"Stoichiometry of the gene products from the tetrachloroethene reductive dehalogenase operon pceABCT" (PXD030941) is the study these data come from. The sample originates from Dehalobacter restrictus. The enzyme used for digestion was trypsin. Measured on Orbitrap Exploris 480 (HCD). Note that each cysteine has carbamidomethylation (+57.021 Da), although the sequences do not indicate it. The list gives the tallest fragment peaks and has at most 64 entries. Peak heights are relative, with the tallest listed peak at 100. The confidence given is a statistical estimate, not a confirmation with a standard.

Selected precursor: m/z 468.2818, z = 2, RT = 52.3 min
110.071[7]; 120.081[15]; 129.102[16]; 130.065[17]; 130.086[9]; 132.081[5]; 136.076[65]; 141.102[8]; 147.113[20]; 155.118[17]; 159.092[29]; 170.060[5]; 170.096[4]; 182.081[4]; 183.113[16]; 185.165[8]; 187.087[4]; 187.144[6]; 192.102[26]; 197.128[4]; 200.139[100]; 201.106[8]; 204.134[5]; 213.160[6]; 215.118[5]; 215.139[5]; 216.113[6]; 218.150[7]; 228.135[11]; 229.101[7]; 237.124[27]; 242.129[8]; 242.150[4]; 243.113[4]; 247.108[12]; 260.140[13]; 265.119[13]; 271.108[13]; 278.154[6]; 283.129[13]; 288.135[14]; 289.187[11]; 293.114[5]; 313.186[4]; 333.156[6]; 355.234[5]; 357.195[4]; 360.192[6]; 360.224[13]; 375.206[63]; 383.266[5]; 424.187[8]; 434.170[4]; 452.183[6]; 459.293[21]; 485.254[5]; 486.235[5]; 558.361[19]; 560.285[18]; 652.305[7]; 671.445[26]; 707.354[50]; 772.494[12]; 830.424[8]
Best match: YTLVVAAAK
Reliability: near certain, 99%
Molecular formula: C44H74N10O12; Error: +0.3 ppm; Matched intensity: 44%; Cleavages seen: 8 of 8; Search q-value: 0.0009; Protein: DNA-directed RNA polymerase subunit omega (rpoZ, A0A857DIP2); Position in protein: 17-25; Taxon: Dehalobacter restrictus
Ions assigned: [(200.139, "y(2)-H2O"), (136.076, "immonium Y"), (237.124, "a(2)"), (671.445, "y(7)"), (459.293, "y(5)"), (147.113, "y(1)"), (558.361, "y(6)"), (129.102, "y(1)-H2O"), (265.119, "b(2)"), (360.224, "y(4)"), (247.108, "b(2)-H2O"), (772.494, "y(8)"), (289.187, "y(3)"), (130.086, "y(1)-NH3"), (218.150, "y(2)"), (360.192, "b(3)-H2O"), (383.266, "LVVA internal"), (242.150, "VAA internal"), (313.186, "VAAA internal")]